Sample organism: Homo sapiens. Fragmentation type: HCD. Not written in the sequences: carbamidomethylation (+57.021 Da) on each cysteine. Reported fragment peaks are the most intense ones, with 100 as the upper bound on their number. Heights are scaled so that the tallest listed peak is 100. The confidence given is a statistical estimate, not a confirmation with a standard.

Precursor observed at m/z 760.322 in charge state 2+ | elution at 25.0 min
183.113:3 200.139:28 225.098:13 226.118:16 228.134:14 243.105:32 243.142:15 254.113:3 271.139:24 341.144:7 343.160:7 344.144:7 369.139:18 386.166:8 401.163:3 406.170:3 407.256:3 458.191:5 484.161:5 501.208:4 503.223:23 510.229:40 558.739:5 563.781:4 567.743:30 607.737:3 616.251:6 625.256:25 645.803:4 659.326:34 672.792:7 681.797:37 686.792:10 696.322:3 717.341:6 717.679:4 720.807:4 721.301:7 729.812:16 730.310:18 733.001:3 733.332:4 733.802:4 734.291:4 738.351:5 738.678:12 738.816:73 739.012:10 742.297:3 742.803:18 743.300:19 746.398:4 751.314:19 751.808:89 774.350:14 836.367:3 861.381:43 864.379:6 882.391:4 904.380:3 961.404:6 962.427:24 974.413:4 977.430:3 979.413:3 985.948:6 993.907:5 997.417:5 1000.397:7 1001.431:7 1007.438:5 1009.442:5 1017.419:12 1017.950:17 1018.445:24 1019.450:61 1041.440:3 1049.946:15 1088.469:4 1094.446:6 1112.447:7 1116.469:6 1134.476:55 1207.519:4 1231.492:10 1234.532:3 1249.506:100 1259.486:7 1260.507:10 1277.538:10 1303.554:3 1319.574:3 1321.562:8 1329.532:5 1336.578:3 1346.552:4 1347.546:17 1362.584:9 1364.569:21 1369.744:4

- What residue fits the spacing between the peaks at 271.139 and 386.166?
  Observed difference: 115.027. Matching residue: aspartate (D). Residue mass: 115.027.

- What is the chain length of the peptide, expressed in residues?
  13 residues in total.

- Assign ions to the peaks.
  243.105 [y2]; 406.170 [y3]; 503.223 [y4]; 659.326 [y5]; 774.350 [y6]; 861.381 [y7]; 962.427 [y8]; 1019.450 [y9]; 510.229 [y9 2+]; 1134.476 [y10]; 567.743 [y10 2+]; 1249.506 [y11]; 625.256 [y11 2+]; 1362.584 [y12]; 681.797 [y12 2+]; 271.139 [b2]; 386.166 [b3]; 1017.419 [b9]; 1277.538 [b11]; 1364.569 [b12]; 225.098 [y2-H2O]; 1001.431 [y9-H2O]; 1116.469 [y10-H2O]; 558.739 [y10-H2O 2+]; 1231.492 [y11-H2O]; 616.251 [y11-H2O 2+]; 672.792 [y12-H2O 2+]; 254.113 [b2-NH3]; 369.139 [b3-NH3]; 484.161 [b4-NH3]; 1000.397 [b9-NH3]; 1260.507 [b11-NH3]; 1346.552 [b12-H2O]; 1347.546 [b12-NH3]; 243.142 [a2]; 1336.578 [a12]; 751.314 [precursor-H2O 2+]; 751.808 [precursor-NH3 2+]; 344.144 [internal IDD]; 401.163 [internal IDDG]

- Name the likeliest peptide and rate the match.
  [Carbamyl]-NIDDGTSDRPYSH
Certainty: confident, 99%

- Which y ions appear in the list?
  y2, y3, y4, y5, y6, y7, y8, y9, y10, y11 and y12.

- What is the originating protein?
  Large ribosomal subunit protein eL27 (RPL27, P61353), residues 28 to 40.